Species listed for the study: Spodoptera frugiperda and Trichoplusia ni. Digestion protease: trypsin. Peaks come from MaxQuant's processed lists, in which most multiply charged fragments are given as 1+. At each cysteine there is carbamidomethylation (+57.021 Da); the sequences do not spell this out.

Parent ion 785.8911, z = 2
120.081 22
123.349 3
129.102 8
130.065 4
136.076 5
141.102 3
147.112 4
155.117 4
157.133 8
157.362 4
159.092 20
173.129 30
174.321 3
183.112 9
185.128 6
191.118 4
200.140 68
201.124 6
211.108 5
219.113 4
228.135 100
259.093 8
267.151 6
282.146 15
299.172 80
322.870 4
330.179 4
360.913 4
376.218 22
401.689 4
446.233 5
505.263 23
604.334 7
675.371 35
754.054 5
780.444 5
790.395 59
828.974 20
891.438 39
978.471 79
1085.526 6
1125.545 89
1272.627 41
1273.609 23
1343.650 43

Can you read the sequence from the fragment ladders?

Precursor m/z 785.8911 at 2+ works out to 1569.768 Da neutral mass.

Reading from the C-terminal end, the y series starts at water plus a proton (19.018):
y1 147.112: +128.094 = K
y? 376.218: +229.106 = possibly Q + T (order not shown)
y? 505.263: +129.045 = E
y? 604.334: +99.071 = V
y? 675.371: +71.037 = A
y? 790.395: +115.024 = perhaps D
y? 891.438: +101.043 = T
y? 978.471: +87.033 = S
y? 1125.545: +147.074 = F
y? 1272.627: +147.082 = F
y? 1343.650: +71.023 = A
From: last y ion; to: whole peptide (MH+); difference: 227.12 = possibly A + R, or L/I + N, or Q + V (order not shown)

b series, read from the N-terminus, starting from a proton (1.007):
b2 228.135: +227.128 = possibly A + R, or L/I + N, or Q + V (order not shown)
b3 299.172: +71.037 = A
b4 446.233: +147.061 = F

Partial sequence: {227.128}AFFST{115.024}AVE{229.106}K.

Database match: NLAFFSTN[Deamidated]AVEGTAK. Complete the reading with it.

NL accounts for the 227.128 gap (calc. 227.127).
N[Deamidated] accounts for the 115.024 gap (calc. 115.027).
GTA accounts for the 229.106 gap (calc. 229.106).
Peptide mass: 1569.767 Da (calculated).

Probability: 99%
Peak assignments:
y1+ 147.112
y4+ 376.218
y5+ 505.263
y6+ 604.334
y7+ 675.371
y8+ 790.395
y9+ 891.438
y10+ 978.471
y11+ 1125.545
y12+ 1272.627
y13+ 1343.650
b2+ 228.135
b3+ 299.172
b4+ 446.233
y1-H2O+ 129.102
y2-NH3+ 201.124
b2-NH3+ 211.108
b3-NH3+ 282.146
a2+ 200.140
int. LA-CO 157.133
int. LA 185.128
int. AF-CO 191.118
int. AF 219.113
F immonium 120.081